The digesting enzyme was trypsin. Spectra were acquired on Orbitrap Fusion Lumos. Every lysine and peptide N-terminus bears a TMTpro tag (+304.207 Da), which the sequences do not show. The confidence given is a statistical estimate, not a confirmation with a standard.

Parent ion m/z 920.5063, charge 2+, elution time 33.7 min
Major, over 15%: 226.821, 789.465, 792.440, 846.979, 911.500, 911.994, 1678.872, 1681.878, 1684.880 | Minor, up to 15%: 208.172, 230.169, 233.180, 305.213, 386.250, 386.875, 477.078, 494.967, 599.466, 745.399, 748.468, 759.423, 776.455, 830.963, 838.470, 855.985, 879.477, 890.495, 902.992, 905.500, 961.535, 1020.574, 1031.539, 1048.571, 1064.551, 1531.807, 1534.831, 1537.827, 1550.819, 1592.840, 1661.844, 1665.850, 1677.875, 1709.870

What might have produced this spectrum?
SRVENASPKDE - 0.99

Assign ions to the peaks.
whole tag (305.213) | b4-NH3 (759.423) | b4 (776.455) | b9++ (789.465) | y4 (792.440) | b10-NH3++ (838.470) | b10++ (846.979) | y5 (879.477) | b5 (890.495) | precursor-H2O++ (911.500) | precursor-NH3++ (911.994) | b6 (961.535) | a7 (1020.574) | b7-NH3 (1031.539) | b7 (1048.571) | y7 (1064.551)

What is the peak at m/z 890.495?
Assignment for m/z 890.495: b5, i.e. the first 5 residues (SRVEN), charge 1+.

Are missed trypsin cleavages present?
No cut occurred after R2 and K9, so the count is 2.

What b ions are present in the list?
b4, b5, b6, b7, b9 and b10.